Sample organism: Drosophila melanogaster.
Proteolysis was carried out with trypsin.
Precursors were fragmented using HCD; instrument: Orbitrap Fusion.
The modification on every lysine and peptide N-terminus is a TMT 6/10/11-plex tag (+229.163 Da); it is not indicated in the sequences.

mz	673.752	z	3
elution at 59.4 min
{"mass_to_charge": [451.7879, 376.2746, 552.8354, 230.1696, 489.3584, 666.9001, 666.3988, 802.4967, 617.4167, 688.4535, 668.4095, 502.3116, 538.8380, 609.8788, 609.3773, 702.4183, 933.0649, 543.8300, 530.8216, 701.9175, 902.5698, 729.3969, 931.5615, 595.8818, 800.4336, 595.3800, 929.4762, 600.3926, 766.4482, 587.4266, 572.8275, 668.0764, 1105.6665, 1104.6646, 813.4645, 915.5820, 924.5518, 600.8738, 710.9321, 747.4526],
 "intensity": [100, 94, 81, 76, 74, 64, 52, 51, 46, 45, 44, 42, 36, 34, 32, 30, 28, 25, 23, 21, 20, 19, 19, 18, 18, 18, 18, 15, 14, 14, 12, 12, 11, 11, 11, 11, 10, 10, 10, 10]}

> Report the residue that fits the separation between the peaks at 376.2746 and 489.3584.
A difference of 113.0838 is observed; it matches leucine or isoleucine (L/I), residue mass 113.0841.

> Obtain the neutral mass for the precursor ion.
Take the m/z, subtract 1.00728, multiply what remains by 3, and you get 2018.234 Da.

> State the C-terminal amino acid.
Lysine, symbol K.

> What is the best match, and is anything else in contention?
KLSDTTLNAQLK (prob. 99%)

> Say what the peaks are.
376.2746 [y1]; 489.3584 [y2]; 617.4167 [y3]; 688.4535 [y4]; 802.4967 [y5]; 915.5820 [y6]; 587.4266 [b1]; 902.5698 [b4]; 451.7879 [b4++]; 502.3116 [b5++]; 1104.6646 [b6]; 552.8354 [b6++]; 609.3773 [b7++]; 666.3988 [b8++]; 701.9175 [b9++]; 600.3926 [y3-NH3]; 543.8300 [b6-H2O++]; 668.0764 [prec-NH3+++]; 230.1696 [intact tag]; 609.8788 [b7++ 13C]; 666.9001 [b8++ 13C]; 702.4183 [b9++ 13C]; 1105.6665 [b6 13C]

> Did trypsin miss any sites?
No cut occurred after K1, so the count is 1.

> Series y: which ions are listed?
y1, y2, y3, y4, y5 and y6.

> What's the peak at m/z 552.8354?
At m/z 552.8354 the ion is b6++, which denotes the first 6 residues (KLSDTT), charge 2+.

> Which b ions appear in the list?
b1, b4, b5, b6, b7, b8 and b9.